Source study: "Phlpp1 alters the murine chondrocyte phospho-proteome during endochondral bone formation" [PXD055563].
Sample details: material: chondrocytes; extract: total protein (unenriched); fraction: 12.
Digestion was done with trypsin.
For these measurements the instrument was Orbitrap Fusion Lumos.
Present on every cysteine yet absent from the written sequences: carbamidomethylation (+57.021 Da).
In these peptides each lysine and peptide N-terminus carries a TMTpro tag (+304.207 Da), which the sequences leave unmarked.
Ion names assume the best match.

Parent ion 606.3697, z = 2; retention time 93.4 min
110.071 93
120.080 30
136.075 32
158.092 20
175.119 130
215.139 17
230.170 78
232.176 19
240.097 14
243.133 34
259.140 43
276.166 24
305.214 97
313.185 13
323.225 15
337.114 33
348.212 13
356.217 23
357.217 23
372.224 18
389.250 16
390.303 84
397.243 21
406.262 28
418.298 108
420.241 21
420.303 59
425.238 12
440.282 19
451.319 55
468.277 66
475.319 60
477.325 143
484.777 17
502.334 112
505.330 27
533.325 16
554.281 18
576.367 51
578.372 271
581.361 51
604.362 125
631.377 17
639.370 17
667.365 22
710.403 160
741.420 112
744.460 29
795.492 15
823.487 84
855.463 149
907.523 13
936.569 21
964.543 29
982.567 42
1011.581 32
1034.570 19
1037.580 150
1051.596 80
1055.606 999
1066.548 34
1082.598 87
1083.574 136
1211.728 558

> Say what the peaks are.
[(175.119, "y1 +R"), (276.166, "y2 +T"), (389.250, "y3 +L"), (502.334, "y4 +L"), (631.377, "y5 +E"), (744.460, "y6 +I"), (468.277, "b1 +Y"), (581.361, "b2 +I"), (710.403, "b3 +E"), (823.487, "b4 +L"), (936.569, "b5 +L"), (158.092, "y1-NH3"), (259.140, "y2-NH3"), (372.224, "y3-NH3"), (440.282, "a1"), (795.492, "a4"), (1211.728, "prec"), (136.075, "immonium Y"), (305.214, "tag ion")]

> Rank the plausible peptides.
YIELLTR, confident